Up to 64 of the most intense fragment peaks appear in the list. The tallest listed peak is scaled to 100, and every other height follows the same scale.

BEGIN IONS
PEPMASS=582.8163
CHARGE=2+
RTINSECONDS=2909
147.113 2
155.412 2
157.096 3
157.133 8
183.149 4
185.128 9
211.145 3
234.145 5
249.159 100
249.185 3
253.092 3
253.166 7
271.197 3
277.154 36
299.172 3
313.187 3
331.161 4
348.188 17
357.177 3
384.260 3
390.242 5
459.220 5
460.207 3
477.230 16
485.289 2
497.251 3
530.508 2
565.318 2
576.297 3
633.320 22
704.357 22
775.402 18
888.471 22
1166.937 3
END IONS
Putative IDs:
1) IYIEANSGAVK [very low, 35%]
Peak assignments:
mz,ion
249.159,a2
277.154,b2
704.357,b6
888.471,y9
775.402,y8
477.230,YIEA internal
390.242,b3
147.113,y1

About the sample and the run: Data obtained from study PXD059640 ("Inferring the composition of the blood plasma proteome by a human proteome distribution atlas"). Sample origin: Homo sapiens. Digested with trypsin. Fragmentation by HCD; spectra measured on Q Exactive.